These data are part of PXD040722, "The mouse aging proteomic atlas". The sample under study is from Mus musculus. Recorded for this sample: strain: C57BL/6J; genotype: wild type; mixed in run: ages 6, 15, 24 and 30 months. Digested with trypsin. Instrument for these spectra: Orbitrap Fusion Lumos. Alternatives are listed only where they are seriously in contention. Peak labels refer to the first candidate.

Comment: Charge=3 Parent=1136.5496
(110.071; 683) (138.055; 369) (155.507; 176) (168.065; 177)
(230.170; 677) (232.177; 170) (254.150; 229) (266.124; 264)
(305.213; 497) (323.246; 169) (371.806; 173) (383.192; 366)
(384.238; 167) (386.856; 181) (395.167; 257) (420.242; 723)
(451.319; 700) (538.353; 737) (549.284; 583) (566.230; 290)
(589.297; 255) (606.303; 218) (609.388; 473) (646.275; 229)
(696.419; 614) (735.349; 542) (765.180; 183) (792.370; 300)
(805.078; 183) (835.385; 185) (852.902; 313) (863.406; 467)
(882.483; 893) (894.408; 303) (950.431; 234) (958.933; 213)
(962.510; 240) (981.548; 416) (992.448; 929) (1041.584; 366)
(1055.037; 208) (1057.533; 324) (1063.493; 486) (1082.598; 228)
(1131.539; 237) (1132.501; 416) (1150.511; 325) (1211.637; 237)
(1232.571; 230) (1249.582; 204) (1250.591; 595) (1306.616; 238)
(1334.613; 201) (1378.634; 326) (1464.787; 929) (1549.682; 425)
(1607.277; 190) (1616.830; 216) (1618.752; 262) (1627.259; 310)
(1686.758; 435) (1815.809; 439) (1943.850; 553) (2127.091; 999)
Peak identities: Imm-H = 110.071, int. PGV = 254.150, int. HQ = 266.124, whole tag = 305.213, int. EPGV = 383.192, int. HQE = 395.167, b1 = 420.242, y1 = 451.319, y2 = 538.353, b2 = 549.284, b3 = 606.303, y3 = 609.388, y4 = 696.419, b4 = 735.349, b5 = 792.370, b6 = 863.406, y6 = 882.483, y7 = 981.548, b7 = 992.448, b8 = 1063.493, y8 = 1082.598, b9-H2O = 1132.501, b9 = 1150.511, y9 = 1211.637, b10 = 1249.582, b11 = 1306.616, y12 = 1464.787, b14 = 1549.682, b15 = 1686.758, b17 = 1943.850
Top candidate: [TMTpro]-DEGEGAEASVGAGDHQEPGVETVGESASK[TMTpro]
Conf.: 0.99
Formula: C128[13C]14H225N35[15N]4O57
Calculated mass: 3406.6258 Da
Precursor mass error: +0.4 ppm
Intensity explained: 59%
Backbone bonds with an ion: 22 of 28
Neutral mass: 3406.627 Da
Residues whose order the peaks leave open: A12-D14, Q16-E17, P18-V20, G24-E25